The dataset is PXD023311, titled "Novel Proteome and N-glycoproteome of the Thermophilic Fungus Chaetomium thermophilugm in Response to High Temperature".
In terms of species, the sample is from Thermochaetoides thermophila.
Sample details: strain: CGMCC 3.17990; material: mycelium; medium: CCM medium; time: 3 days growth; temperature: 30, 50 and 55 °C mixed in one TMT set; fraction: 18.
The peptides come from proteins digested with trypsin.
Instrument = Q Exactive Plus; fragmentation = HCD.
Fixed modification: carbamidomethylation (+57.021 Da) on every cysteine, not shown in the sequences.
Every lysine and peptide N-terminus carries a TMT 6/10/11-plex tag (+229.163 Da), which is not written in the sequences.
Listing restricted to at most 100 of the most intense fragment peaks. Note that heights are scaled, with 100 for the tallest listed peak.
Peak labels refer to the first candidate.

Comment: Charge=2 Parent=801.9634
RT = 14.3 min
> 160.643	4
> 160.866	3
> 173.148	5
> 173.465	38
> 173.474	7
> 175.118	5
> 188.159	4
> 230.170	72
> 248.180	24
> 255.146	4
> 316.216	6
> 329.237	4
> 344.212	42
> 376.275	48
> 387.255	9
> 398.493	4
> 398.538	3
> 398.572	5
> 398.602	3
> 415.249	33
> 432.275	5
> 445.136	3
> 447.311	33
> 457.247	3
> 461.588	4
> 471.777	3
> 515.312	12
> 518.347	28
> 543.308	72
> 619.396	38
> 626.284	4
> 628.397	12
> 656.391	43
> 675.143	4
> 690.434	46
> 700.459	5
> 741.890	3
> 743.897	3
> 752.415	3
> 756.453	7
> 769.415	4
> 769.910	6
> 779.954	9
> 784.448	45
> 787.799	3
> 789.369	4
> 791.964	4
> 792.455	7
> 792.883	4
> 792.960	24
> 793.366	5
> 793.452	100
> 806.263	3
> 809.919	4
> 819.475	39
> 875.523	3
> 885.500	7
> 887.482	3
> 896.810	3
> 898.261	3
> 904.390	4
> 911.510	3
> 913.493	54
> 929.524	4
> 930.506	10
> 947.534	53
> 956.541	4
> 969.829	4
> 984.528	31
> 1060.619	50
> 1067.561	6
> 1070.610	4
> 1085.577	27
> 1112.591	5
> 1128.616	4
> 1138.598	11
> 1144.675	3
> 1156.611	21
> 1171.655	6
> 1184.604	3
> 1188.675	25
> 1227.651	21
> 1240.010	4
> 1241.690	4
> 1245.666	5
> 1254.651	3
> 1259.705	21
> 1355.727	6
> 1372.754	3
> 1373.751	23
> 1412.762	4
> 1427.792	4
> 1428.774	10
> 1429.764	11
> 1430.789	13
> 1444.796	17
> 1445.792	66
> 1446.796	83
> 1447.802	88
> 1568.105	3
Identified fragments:
whole tag 230.170
a1 316.216
b1 344.212
y1 376.275
a2 387.255
b2 415.249
y2 447.311
a3 515.312
y3 518.347
b3 543.308
y4 619.396
a4 628.397
b4 656.391
y5 690.434
a5 756.453
b5 784.448
precursor-H2O++ 792.960
precursor-NH3++ 793.452
y6 819.475
a6 885.500
b6 913.493
y7-H2O 929.524
y7-NH3 930.506
y7 947.534
b7 984.528
y8 1060.619
b8-H2O 1067.561
b8 1085.577
a9 1128.616
b9-H2O 1138.598
b9 1156.611
y9-NH3 1171.655
y9 1188.675
b10 1227.651
y10 1259.705
Hits:
1. NAQLQEATAAK (almost certain)
Modifications: only the fixed ones
Monoisotopic mass: 1601.9143 Da
Precursor error: -1.3 ppm
Intensity explained: 64%
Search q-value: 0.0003
From protein: Putative kinesin family protein (CTHT_0004430, G0RZW3)
Protein's organism: Chaetomium thermophilum
Order taken from the database: none